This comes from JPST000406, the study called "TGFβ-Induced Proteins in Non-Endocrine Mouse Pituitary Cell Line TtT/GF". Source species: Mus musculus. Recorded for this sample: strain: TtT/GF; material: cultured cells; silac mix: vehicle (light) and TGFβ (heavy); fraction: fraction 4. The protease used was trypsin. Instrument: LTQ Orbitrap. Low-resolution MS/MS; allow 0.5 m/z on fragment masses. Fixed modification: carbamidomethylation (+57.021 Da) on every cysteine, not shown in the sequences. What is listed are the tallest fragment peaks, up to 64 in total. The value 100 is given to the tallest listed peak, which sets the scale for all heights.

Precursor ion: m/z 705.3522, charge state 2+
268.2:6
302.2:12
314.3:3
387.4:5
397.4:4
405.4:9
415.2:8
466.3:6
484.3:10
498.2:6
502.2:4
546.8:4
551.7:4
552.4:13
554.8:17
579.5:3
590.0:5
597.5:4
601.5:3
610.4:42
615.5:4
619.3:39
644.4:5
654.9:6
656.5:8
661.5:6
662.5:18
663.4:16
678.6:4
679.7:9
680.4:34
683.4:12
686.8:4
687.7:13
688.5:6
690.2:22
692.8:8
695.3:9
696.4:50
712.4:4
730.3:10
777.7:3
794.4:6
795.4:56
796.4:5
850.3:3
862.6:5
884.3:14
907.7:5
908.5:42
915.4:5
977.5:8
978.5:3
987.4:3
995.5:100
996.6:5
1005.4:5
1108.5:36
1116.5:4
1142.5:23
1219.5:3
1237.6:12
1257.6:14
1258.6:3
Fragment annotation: y8 at 995.5, y6 at 795.4, prec-H2O^2 at 696.4, y10-H2O^2 at 610.4, y7 at 908.5, y10^2 at 619.3, y9 at 1108.5, y5 at 680.4, b10 at 1142.5, y9^2 at 554.8, b11 at 1257.6, y4 at 552.4, b3 at 302.2, y10 at 1237.6, b7 at 730.3, b5-H2O at 484.3, y3 at 405.4, b4 at 415.2, y2 at 268.2, y11^2 at 654.9, y8^2 at 498.2, y8 M+1 at 996.6, y6 M+1 at 796.4, b9 at 1005.4, b4-H2O at 397.4, b5 at 502.2, b7-H2O at 712.4, y10-H2O at 1219.5, b11 M+1 at 1258.6, b9-H2O at 987.4
Putative IDs:
1. TAELSLDQFHDK(+6) (99%)
Monoisotopic mass: 1408.6930 Da
Precursor error: -2.2 ppm
Explained intensity: 71%
Bond coverage: 11 of 11
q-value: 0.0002
From protein: Calnexin (Canx, P35564)
Location: 172-183
Protein's organism: Mus musculus
Order not shown by the fragments: none